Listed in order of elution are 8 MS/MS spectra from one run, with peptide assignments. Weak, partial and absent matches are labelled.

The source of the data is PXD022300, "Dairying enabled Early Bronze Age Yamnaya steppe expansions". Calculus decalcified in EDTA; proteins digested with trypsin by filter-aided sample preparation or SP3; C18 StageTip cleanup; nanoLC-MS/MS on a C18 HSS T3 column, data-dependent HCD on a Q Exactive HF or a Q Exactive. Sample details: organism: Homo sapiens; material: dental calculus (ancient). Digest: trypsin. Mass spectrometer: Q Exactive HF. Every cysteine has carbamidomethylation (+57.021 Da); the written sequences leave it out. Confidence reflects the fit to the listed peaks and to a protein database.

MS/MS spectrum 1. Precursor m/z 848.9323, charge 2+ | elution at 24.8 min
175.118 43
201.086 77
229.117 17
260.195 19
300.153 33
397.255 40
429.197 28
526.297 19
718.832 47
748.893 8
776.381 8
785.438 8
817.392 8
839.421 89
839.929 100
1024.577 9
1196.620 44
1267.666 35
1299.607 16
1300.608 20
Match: EAVEAGDKDAALEHLK selected as M+1 - high
Intensity explained: 89%
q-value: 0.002
Residues the ladder does not order: E1-A2, G6-D7, K8-L12, L15-K16
Fragment matches: 260.195 y2, 397.255 y3, 526.297 y4, 1024.577 y9, 1196.620 y11, 1267.666 y12, 201.086 b2, 300.153 b3, 429.197 b4, 1299.607 b13, 718.832 b14++, 839.421 prec-H2O++, 229.117 int VE, 839.929 prec-H2O++ 13C, 1300.608 b13 13C

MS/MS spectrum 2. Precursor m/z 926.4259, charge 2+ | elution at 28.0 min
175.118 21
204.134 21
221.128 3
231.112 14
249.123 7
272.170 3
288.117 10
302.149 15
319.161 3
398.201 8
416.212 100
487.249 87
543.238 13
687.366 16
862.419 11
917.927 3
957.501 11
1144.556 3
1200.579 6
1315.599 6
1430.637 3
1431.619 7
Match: FTATDN(deam)GDAGNVTVAPDGK selected as M+1 - fairly high
Intensity explained: 84%
Residues the ladder does not order: F1-T2, A3-T4, G7-A9, G10-V12, T13-V14, G18-K19
Fragment matches: 204.134 y2, 319.161 y3, 416.212 y4, 487.249 y5, 687.366 y7, 957.501 y10, 1200.579 y13, 1315.599 y14, 1430.637 y15, 249.123 b2, 398.201 y4-H2O, 231.112 b2-H2O, 302.149 b3-H2O, 221.128 a2, 288.117 int ATD

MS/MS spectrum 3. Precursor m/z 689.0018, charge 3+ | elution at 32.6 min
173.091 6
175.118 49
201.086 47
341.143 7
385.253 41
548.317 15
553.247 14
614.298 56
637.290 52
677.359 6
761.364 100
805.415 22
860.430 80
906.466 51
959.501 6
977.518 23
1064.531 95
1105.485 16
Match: VPNPDNPDQQVVFGTSGHR selected as M+1 - fairly high
Intensity explained: 53%
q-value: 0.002
Residues the ladder does not order: V1-N6, P7-Q10, G14-H18
Fragment matches: 175.118 y1, 614.298 y6, 761.364 y7, 860.430 y8, 959.501 y9, 637.290 b6, 1105.485 b10, 341.143 int PDQ

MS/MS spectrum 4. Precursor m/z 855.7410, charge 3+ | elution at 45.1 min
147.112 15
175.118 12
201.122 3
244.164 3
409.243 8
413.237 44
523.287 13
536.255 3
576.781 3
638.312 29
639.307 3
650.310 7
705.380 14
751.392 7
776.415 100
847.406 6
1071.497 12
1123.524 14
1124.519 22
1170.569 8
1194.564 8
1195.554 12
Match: GM(ox)WGPRPTATVEAAN(deam)EQLDNYVK selected as M+1 - medium; GM(ox)WGPRPTATVEAANEQ(deam)LDNYVK selected as M+1 - very low
Fragment matches for the leading candidate: 147.112 y1, 409.243 y3, 523.287 y4, 638.312 y5, 751.392 y6, 1123.524 y9, 1194.564 y10, 1071.497 b10, 536.255 b10++, 1170.569 b11, 650.310 b12++, 576.781 b11-H2O++, 1124.519 y9 13C

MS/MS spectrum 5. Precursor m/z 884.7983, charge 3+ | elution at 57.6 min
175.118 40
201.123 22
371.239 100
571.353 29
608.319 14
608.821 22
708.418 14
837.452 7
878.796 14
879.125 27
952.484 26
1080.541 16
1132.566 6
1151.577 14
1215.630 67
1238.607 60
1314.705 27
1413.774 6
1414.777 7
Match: VTIGFRPESLDVVSAQDEHSIPVR selected as M+1 - high
Intensity explained: 92%
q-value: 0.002
Residues the ladder does not order: V1-T2, I3-D11, S20-I21, P22-V23
Fragment matches: 175.118 y1, 371.239 y3, 571.353 y5, 708.418 y6, 837.452 y7, 952.484 y8, 1080.541 y9, 1151.577 y10, 1238.607 y11, 201.123 b2, 1215.630 b11, 608.319 b11++, 1314.705 b12, 1413.774 b13, 1132.566 b21-NH3++, 608.821 b11++ 13C, 1414.777 b13 13C

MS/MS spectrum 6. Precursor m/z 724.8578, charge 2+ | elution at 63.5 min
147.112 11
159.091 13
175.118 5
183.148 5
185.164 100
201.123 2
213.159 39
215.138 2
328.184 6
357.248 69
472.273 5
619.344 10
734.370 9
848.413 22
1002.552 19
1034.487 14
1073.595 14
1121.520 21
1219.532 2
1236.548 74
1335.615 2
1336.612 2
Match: IVN(deam)SWNDFDPLK - high
Intensity explained: 89%
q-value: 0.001
Residues the ladder does not order: P10-L11
Fragment matches: 147.112 y1, 357.248 y3, 472.273 y4, 619.344 y5, 734.370 y6, 848.413 y7, 1034.487 y8, 1121.520 y9, 1236.548 y10, 1335.615 y11, 213.159 b2, 328.184 b3, 185.164 a2, 159.091 imm(W), 1336.612 y11 13C

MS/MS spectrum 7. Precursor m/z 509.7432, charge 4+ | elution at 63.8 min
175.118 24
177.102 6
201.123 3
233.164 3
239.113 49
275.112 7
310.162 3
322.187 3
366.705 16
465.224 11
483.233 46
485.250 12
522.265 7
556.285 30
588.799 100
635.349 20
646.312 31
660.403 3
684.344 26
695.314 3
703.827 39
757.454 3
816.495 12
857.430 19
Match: HTPFFN(deam)N(deam)YRPQFYFR - high
Intensity explained: 71%
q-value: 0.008
Residues the ladder does not order: H1-T2, P3-F4, Y8-R9, P10-F12
Fragment matches: 175.118 y1, 322.187 y2, 485.250 y3, 857.430 y6, 588.799 y8++, 646.312 y9++, 703.827 y10++, 239.113 b2, 483.233 b4, 695.314 y10-NH3++, 465.224 b4-H2O

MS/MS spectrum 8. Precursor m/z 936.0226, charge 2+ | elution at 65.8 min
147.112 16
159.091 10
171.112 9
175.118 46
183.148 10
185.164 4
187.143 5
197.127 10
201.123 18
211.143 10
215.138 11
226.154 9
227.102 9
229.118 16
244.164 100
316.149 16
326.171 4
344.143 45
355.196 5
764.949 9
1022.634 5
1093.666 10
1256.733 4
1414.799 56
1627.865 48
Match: DDIIGTYAGLRPLLQ(deam)PK - fairly high
Intensity explained: 80%
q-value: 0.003
Residues the ladder does not order: D1-I3, G5-T6, G9-Q15
Fragment matches: 147.112 y1, 244.164 y2, 1022.634 y9, 1093.666 y10, 1256.733 y11, 1414.799 y13, 344.143 b3, 1627.865 b15, 226.154 y2-H2O, 355.196 y3-H2O, 316.149 a3, 171.112 int IG, 183.148 int PL-CO, 201.123 int DI-CO, 211.143 int PL, 227.102 int Q(deam)P, 229.118 int DI